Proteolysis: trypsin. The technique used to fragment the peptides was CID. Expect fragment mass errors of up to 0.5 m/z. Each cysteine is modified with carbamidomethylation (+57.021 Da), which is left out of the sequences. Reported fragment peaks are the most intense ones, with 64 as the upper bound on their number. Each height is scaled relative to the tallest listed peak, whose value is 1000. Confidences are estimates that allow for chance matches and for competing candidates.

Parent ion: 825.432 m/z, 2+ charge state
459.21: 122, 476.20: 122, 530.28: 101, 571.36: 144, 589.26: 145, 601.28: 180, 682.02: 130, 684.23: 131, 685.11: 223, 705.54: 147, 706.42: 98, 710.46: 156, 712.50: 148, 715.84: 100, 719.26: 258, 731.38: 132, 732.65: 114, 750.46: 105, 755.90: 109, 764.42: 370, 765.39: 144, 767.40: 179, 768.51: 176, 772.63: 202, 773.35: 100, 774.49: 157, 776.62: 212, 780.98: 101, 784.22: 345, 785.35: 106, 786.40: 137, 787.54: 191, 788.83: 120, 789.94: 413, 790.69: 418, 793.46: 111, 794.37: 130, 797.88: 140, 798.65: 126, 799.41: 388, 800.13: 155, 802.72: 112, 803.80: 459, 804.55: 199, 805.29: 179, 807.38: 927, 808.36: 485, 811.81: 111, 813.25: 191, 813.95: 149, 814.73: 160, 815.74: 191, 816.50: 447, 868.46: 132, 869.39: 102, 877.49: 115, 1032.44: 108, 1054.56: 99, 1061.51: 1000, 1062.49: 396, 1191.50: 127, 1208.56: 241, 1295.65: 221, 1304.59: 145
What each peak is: y4-NH3 (459.21); y4 (476.20); y5-NH3 (530.28); b6-H2O (571.36); b6 (589.26); y6-NH3 (601.28); y14^2 (712.50); y7 (719.26); precursor-H2O^2 (816.50); b10 (1032.44); y10 (1061.51); y10 isotope (1062.49); y11 (1208.56); y12 (1295.65)
Putative IDs:
* LLGASFPNMTAAEVTK (confident)
PTMs: none | Monoisotopic mass: 1648.8494 Da | Bonds covered: 7 of 15 | Observed mass: 1648.849 Da | Order not fixed by the main ion series: G3-A4, P7-M9, E13-K16